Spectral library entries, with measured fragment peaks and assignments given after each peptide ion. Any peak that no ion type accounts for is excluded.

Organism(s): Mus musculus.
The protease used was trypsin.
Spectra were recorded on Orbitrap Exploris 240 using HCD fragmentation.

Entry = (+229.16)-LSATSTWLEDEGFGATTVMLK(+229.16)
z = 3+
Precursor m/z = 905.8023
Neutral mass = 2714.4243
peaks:
1218.640;22 b9
1089.594;30 b8
1049.605;34 y8
976.516;48 b7
958.498;15 b7-H2O
948.523;30 a7
921.548;27 y6
820.505;27 y5
790.437;100 b6
772.426;53 b6-H2O
719.458;34 y4
689.393;30 b5
671.381;21 b5-H2O
620.391;85 y3
602.361;27 b4
501.321;12 b3
489.352;32 y2
376.271;70 y1
302.094;20 int(DEG)
230.166;21 whole tag
159.089;57 imm. W
120.079;26 imm. F
Estimated confidence: near certain, 99%

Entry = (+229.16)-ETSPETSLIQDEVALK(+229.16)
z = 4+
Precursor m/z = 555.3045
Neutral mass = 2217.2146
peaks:
1187.618;8 b9
1169.609;3 b9-H2O
1074.533;22 b8
1056.523;14 b8-H2O
1046.542;4 a8
1031.574;3 y7
961.451;24 b7
943.441;34 b7-H2O
933.454;4 a7
903.519;11 y6
874.422;9 b6
856.409;8 b6-H2O
788.495;4 y5
773.374;39 b5
745.381;12 a5
659.455;20 y4
560.388;85 y3
547.284;89 b3
529.273;31 b3-H2O
528.259;3 int(PETSL)
519.290;10 a3
489.352;73 y2
486.212;4 int(IQDE)
470.253;2 int(LIQD)
460.253;16 b2
442.244;3 b2-H2O
432.259;3 a2
415.176;3 int(TSPE)
376.270;100 y1
373.129;13 int(QDE)
359.207;6 b1
357.171;9 int(IQD)
355.119;7 int(QDE-H2O)
344.140;4 int(DEV)
331.213;2 a1
328.145;4 int(PET)
310.135;6 int(PET-H2O)
302.166;3 int(TSL)
284.155;5 int(TSL-H2O)
245.180;2 y2^2+
245.073;10 int(DE)
244.089;16 int(QD)
242.146;10 int(IQ)
230.166;21 whole tag
227.099;12 int(PE)
227.063;8 int(DE-H2O)
217.078;2 int(DE-CO)
216.095;3 int(QD-CO)
201.120;5 int(SL)
199.104;4 int(PE-CO)
185.125;2 int(AL)
183.110;2 int(SL-H2O)
173.126;4 int(SL-CO)
171.110;3 int(VA)
157.131;13 int(AL-CO)
143.116;3 int(VA-CO)
Estimated confidence: near certain, 99%

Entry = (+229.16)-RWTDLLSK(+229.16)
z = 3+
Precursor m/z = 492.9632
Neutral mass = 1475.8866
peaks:
1101.605;2 b7
1091.610;2 y7
1073.618;2 a7
1014.575;4 b6
997.549;2 b6-NH3
986.582;5 a6
905.535;3 y6
901.494;10 b5
884.467;12 b5-NH3
804.488;4 y5
788.412;29 b4
771.385;46 b4-NH3
689.464;26 y4
673.387;3 b3
656.362;6 b3-NH3
576.383;29 y3
558.372;1 y3-H2O
555.315;8 b2-NH3
551.307;2 b7^2+
542.303;1 b7-H2O^2+
507.792;5 b6^2+
486.958;2 precursor-H2O^3+
463.300;71 y2
451.251;9 b5^2+
445.291;2 y2-H2O
394.710;100 b4^2+
386.265;5 b1
385.705;3 b4-H2O^2+
376.270;16 y1
337.196;2 b3^2+
286.675;1 b2^2+
230.166;16 whole tag
217.078;2 int(TD)
201.120;3 int(LS)
193.636;5 b1^2+
159.089;5 imm. W
Estimated confidence: near certain, 99%